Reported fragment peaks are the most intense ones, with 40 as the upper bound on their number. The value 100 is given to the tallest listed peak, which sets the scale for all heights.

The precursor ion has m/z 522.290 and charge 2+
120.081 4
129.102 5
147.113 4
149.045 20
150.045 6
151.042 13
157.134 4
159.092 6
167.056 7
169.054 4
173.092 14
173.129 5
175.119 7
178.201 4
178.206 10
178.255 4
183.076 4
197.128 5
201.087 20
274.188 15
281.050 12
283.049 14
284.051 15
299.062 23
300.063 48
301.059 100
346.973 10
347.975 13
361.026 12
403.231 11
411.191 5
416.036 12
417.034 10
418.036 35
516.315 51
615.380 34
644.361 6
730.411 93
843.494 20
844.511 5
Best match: EAIDVLEVR, probability 0.99
Modifications: none; Elemental formula: C45H78N12O16; Calculated monoisotopic mass: 1042.5659 Da; Explained intensity: 40%; Bond coverage: 7 of 8; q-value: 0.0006; Protein: Pentatricopeptide repeat-containing protein 1, mitochondrial (LOC113496834, A0A7E5VUR5); Neutral mass: 1042.565 Da
Interpreted peaks: 730.411: y6+, 516.315: y4+, 615.380: y5+, 843.494: y7+, 201.087: b2+, 274.188: y2+, 173.092: a2+, 403.231: y3+, 175.119: y1+, 411.191: b4-H2O+, 183.076: b2-H2O+

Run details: Species in the dataset: Spodoptera frugiperda and Trichoplusia ni. Sample details: strain: High Five; material: cells; extract: tryptic peptides, high pH reversed-phase prefractionated; method: MaxQuant Andromeda peak list, HCD FTMS. The peptides come from proteins digested with trypsin. These are deconvoluted peaks, so an ion of higher charge, the precursor included, can appear at its 1+ m/z.